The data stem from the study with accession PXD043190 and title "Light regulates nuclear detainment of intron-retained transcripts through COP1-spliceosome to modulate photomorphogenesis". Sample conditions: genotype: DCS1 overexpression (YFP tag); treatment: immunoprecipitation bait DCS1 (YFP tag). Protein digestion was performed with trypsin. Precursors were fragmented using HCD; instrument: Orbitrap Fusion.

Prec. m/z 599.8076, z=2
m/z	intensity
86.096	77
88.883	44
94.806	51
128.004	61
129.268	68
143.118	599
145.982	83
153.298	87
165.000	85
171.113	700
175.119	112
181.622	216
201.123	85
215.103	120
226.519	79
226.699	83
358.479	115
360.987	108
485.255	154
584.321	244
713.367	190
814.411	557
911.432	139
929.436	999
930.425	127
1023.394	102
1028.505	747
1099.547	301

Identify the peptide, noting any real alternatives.
VAVDTEVFYR
Estimated probability: 0.99
Could also be: none found

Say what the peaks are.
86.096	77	?
88.883	44	?
94.806	51	?
128.004	61	?
129.268	68	?
143.118	599	a2
145.982	83	?
153.298	87	?
165.000	85	?
171.113	700	b2
175.119	112	y1
181.622	216	?
201.123	85	?
215.103	120	internal-VD
226.519	79	?
226.699	83	?
358.479	115	?
360.987	108	?
485.255	154	y3
584.321	244	y4
713.367	190	y5
814.411	557	y6
911.432	139	y7-H2O
929.436	999	y7
930.425	127	?
1023.394	102	?
1028.505	747	y8
1099.547	301	y9

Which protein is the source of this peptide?
Uncharacterized protein (C24_LOCUS17372, A0A5S9XQL1), residues 521 to 530; number of other genes with the same peptide: 2.

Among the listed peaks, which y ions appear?
y1, y3, y4, y5, y6, y7, y8 and y9.